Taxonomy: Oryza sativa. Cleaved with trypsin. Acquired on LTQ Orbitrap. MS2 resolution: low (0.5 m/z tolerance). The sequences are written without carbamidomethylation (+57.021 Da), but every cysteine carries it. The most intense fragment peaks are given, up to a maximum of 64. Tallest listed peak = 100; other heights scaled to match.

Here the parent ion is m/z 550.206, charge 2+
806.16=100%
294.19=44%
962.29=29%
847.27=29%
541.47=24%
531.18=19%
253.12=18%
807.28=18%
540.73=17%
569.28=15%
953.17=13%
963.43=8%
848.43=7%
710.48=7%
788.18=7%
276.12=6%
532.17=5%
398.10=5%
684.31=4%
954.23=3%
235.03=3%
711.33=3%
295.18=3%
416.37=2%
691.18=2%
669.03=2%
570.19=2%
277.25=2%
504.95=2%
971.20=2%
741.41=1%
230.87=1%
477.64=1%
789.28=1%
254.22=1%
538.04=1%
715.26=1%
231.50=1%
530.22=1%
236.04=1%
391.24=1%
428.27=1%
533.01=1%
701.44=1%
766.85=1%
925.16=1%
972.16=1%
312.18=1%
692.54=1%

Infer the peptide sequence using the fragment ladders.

Given a precursor m/z of 550.206 and a charge of 2+, the neutral mass equals 1098.397 Da.

y ions: C-terminus first, starting mass water plus a proton (19.018):
y2 294.19: +275.17 = tentatively C(+57.02) + D, or F + K/Q, or K/Q + M(+15.99), order unknown
y4 569.28: +275.09 = tentatively C(+57.02) + D, or F + K/Q, or K/Q + M(+15.99), order unknown
y5 684.31: +115.03 = D
y6 847.27: +162.96 = Y
y7 962.29: +115.02 = D
The gap from the last y ion to the whole peptide (MH+) is 137.11, which corresponds to H

Starting from a proton (1.007), the b series reads from the N-terminus:
b2 253.12: +252.11 = tentatively D + H, order unknown
b4 531.18: +278.06 = tentatively D + Y, or F + M, or M + M(+15.99), order unknown
b5 691.18: +160.00 = C(+57.02)
b6 806.16: +114.98 = D
b7 953.17: +147.01 = F
Last b ion to MH+ minus water: 128.22 = K/Q

The matching peptide is HDYDCDFK; 1098.408 Da is its calculated mass. The masses do not tell K from Q, so that choice is not read from the ladders.

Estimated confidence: 99%
Marked peaks: 235.03 b(2)-H2O+ | 253.12 b(2)+ | 294.19 y(2)+ | 398.10 b(3)-H2O+ | 531.18 b(4)+ | 532.17 b(4)+ M+1 | 541.47 prec-H2O++ | 569.28 y(4)+ | 570.19 y(4)+ M+1 | 684.31 y(5)+ | 691.18 b(5)+ | 788.18 b(6)-H2O+ | 789.28 b(6)-H2O+ M+1 | 806.16 b(6)+ | 807.28 b(6)+ M+1 | 847.27 y(6)+ | 848.43 y(6)+ M+1 | 953.17 b(7)+ | 954.23 b(7)+ M+1 | 962.29 y(7)+ | 963.43 y(7)+ M+1